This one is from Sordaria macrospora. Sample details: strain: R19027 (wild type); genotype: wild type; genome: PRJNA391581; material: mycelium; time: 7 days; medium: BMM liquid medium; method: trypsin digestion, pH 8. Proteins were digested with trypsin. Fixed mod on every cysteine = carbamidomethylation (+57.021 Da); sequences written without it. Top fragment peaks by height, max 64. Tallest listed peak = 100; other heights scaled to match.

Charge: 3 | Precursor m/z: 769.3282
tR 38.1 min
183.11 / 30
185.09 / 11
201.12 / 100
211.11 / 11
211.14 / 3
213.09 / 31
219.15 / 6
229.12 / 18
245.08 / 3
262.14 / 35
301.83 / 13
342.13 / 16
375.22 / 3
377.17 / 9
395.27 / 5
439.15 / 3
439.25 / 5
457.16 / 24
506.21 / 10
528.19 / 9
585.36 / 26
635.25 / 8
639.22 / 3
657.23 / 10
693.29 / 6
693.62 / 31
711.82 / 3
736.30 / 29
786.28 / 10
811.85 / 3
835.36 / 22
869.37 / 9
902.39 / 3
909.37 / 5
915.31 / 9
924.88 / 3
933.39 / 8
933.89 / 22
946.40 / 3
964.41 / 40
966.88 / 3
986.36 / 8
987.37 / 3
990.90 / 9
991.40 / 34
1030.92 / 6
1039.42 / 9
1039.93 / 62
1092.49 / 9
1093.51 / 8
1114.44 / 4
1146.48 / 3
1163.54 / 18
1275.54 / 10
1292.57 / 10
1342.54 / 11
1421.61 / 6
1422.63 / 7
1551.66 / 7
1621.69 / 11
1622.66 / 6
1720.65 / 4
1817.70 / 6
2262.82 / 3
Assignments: 185.09 is int(PD-CO), 201.12 is a(2), 211.11 is b(2)-H2O, 213.09 is int(PD), 229.12 is b(2), 245.08 is int(DE), 262.14 is y(2), 342.13 is int(PDE), 377.17 is y(3), 457.16 is int(PDED), 506.21 is y(4), 528.19 is int(PDEDA), 635.25 is y(5), 657.23 is int(PDEDAE), 693.29 is y(18)+++, 736.30 is y(6), 835.36 is y(7), 924.88 is y(16)-NH3++, 933.39 is y(16)++, 946.40 is y(8)-H2O, 964.41 is y(8), 990.90 is y(17)++, 1030.92 is y(18)-NH3++, 1039.42 is y(18)++, 1092.49 is y(9), 1163.54 is y(10), 1275.54 is y(11)-NH3, 1292.57 is y(11), 1342.54 is b(12), 1421.61 is y(12), 1621.69 is y(14)
Assignment: EVPDEDAEEEAKEVTEEDDK
Reliability: near certain
Mass error: +1.0 ppm | Explained intensity: 59% | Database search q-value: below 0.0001 | Source protein: Histidine kinase/HSP90-like ATPase domain-containing protein (SMACR_04445, A0A8S8ZWW4) | Taxon: Sordaria macrospora | Measured neutral mass: 2304.963 Da | Order not shown by the fragments: E1-V2, E5-D6, A7-E8, D19-K20